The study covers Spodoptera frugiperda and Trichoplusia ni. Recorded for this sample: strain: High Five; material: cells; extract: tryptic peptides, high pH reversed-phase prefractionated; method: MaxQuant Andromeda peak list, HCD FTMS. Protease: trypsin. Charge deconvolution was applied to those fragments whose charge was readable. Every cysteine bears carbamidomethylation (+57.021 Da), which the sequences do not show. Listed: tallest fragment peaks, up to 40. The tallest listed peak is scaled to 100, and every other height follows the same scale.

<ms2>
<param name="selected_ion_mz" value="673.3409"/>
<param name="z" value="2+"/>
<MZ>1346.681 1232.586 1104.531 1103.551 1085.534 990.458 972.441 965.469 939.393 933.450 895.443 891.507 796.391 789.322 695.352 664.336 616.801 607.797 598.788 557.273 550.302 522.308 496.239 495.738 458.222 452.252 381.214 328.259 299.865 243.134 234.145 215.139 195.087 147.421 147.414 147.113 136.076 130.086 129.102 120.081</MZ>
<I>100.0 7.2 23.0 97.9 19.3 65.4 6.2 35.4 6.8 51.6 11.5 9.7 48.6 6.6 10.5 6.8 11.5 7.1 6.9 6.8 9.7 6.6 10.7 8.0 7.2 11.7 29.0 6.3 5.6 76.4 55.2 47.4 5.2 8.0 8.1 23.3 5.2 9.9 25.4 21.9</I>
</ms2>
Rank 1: IELGHTNEAFSK - 99%
Mods: none
Elemental formula: C59H92N16O20
Explained intensity: 75%
Protein match: Probable RNA-binding protein CG14230 (LOC113495090, A0A7E5VMD2)
Protein positions: 134-145
Taxon: Trichoplusia ni
Neutral mass: 1344.667 Da
Fragment assignments: Imm-F 120.08, y1-H2O 129.10, y1-NH3 130.09, y1 147.11, int(GH) 195.09, a2 215.14, y2 234.15, b2 243.13, y3 381.21, y4 452.25, y8-H2O²⁺ 458.22, y9²⁺ 495.74, a5 522.31, b5 550.30, y11-H2O²⁺ 607.80, y11²⁺ 616.80, parent-H2O²⁺ 664.34, y7 796.39, y8 933.45, b9 965.47, y9-H2O 972.44, y9 990.46, y10-H2O 1085.53, y10 1103.55, y11 1232.59